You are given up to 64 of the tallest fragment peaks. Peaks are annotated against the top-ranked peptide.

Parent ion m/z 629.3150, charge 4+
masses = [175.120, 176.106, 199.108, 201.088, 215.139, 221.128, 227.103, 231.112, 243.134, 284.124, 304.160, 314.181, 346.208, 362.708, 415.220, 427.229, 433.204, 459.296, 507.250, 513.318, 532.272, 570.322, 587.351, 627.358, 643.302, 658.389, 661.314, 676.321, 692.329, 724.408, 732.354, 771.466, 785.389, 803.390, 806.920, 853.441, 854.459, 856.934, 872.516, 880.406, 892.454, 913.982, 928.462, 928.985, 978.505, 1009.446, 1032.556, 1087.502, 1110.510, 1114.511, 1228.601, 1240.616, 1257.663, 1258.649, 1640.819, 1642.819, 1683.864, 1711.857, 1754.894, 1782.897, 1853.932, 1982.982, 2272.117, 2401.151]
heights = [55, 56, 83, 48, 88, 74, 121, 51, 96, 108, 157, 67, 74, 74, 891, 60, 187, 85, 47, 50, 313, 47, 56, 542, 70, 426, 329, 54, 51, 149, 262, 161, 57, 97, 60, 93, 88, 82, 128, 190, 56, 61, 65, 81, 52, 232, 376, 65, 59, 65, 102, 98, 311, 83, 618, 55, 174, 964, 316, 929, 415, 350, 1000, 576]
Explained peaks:
- y20, 2272.12
- b15, 1711.86
- b16, 1782.90
- b14, 1640.82
- y21, 2401.15
- b17, 1853.93
- b18, 1982.98
- y5, 661.31
- a16, 1754.89
- y4, 532.27
- y6, 732.35
- y3, 433.20
- a15, 1683.86
- y2, 304.16
- y7, 803.39
- b2, 243.13
- a2, 215.14
- y5-H2O, 643.30
- b13^2, 785.39
- y1, 175.12
- int. AE, 201.09
Leading candidate: LEVVVNERREEESAAAAEVEER (99%)
PTMs: none
Chemical formula: C103H172N32O41
Calculated monoisotopic mass: 2513.2358 Da
Precursor error: -1.9 ppm
Observed mass: 2513.231 Da
Residues whose order the peaks leave open: V3-S13
Likely also present: LRGSVNPEC[Carbamidomethyl]TLAQLGAAK, charge 3, m/z 629.00; its peaks: y4 346.21, b5 513.32, y6 587.35, b6 627.36, y7 658.39, b7 724.41, y8 771.47, y9 872.52, y10 1032.56, y12 1258.65

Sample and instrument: Sampled organism(s): Salmonella enterica subsp. enterica serovar Typhimurium str. 14028S. Recorded for this sample: strain: 14028s (NCTC 12023); genotype: wild type; material: whole cell lysate; treatment: growth temperature 20 °C; medium: LB medium. Protein digestion was performed with trypsin. Note that the instrument was Q Exactive.